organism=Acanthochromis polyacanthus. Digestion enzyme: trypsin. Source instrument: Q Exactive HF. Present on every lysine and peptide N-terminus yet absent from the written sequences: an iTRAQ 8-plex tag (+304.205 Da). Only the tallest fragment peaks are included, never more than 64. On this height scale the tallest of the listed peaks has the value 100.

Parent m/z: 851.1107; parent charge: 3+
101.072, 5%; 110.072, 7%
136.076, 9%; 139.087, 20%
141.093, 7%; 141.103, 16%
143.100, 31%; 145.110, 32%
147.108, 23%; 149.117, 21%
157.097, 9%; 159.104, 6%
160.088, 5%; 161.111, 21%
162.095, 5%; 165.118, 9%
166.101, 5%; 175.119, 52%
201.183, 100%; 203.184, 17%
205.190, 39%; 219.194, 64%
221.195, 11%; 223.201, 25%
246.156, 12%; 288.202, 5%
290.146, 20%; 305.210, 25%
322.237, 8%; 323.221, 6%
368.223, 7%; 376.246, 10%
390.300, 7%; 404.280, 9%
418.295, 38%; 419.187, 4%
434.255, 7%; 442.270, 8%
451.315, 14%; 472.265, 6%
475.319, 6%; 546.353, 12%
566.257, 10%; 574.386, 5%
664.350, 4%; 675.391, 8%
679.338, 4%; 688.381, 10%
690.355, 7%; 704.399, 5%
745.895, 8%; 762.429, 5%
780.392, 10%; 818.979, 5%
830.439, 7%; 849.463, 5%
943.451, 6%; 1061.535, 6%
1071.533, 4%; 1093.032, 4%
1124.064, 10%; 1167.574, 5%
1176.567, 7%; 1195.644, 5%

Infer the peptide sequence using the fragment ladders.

A precursor at m/z 851.1107 with charge 3+ means a neutral mass of 2550.310 Da.

y-ion series, C-terminus onward, starting at 19.018 (water plus a proton):
y1 175.119: +156.101 = R
y2 290.146: +115.027 = D
y3 419.187: +129.041 = E
y4 566.257: +147.070 = F
y5 679.338: +113.081 = L/I
y6 780.392: +101.054 = T
y7 943.451: +163.059 = Y
Step from the final y ion to the whole peptide (MH+): 1607.87 = an unresolved gap

b series, N-terminal residue first, counted from a proton (1.007):
b1 418.295: +417.288 = L/I with the terminal +304.21
b2 546.353: +128.058 = Q
b3 675.391: +129.038 = E
b4 762.429: +87.038 = S
b5 849.463: +87.034 = S
b7 1061.535: +212.072 = a gap that could be D + P
b8 1176.567: +115.032 = D

The complement of y 943.451 lies 432.31 from b 1176.567: K(+304.21)

That gives LQESS[gap 212.072]DKYTLFEDR; these steps do not settle the rest. Read L as L or I.

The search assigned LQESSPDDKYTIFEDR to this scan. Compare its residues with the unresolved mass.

PD weighs 212.080, for the gap of 212.072.
Peptide mass: 2550.306 Da (calculated).

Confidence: near certain
Peak assignments: 175.119 y(1), 418.295 b(1), 305.210 intact tag, 290.146 y(2), 546.353 b(2), 688.381 y(8)++, 566.257 y(4), 780.392 y(6), 136.076 Imm-Y, 675.391 b(3), 745.895 y(9)++, 1176.567 b(8), 390.300 a(1), 943.451 y(7), 1061.535 b(7), 849.463 b(5), 101.072 Imm-Q, 762.429 b(4), 679.338 y(5), 419.187 y(3)